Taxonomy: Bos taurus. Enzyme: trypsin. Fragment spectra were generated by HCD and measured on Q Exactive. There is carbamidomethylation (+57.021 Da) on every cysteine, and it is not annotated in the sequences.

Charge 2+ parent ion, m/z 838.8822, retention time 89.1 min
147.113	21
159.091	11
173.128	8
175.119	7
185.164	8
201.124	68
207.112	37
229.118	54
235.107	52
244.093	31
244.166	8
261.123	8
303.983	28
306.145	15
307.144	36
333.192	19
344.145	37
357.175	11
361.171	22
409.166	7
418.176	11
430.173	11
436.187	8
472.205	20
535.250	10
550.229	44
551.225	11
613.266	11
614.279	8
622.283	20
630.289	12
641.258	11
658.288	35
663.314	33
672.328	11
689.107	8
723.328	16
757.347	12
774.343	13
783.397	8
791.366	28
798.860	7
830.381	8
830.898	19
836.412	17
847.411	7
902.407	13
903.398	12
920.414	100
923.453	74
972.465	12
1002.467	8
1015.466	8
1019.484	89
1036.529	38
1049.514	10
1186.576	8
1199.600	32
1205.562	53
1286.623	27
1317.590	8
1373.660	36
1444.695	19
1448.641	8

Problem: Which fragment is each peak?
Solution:
y(1) 147.113
y(2) 307.144
y(3) 436.187
y(4) 550.229
y(5) 663.314
y(6) 791.366
y(7) 920.414
y(8) 1019.484
y(9) 1205.562
y(11) 1448.641
b(2) 229.118
b(3) 344.145
b(4) 472.205
b(5) 658.288
b(6) 757.347
y(3)-18 418.176
y(6)-17 774.343
y(7)-18 902.407
y(7)-17 903.398
y(8)-17 1002.467
b(5)-17 641.258
a(2) 201.124
a(5) 630.289
internal DQ 244.093
internal LDQ 357.175
internal DQW 430.173
Imm-W 159.091

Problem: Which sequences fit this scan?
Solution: {"DLDQWVEQLNECK": 0.99}

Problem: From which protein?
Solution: Serine/threonine-protein phosphatase 2A catalytic subunit beta isoform (PPP2CB, Q0P594), residues 9 to 21.

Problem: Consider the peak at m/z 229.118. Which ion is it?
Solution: That peak, m/z 229.118, is b(2): the first 2 residues (DL), charge 1+.

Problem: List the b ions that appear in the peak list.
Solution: b2, b3, b4, b5 and b6.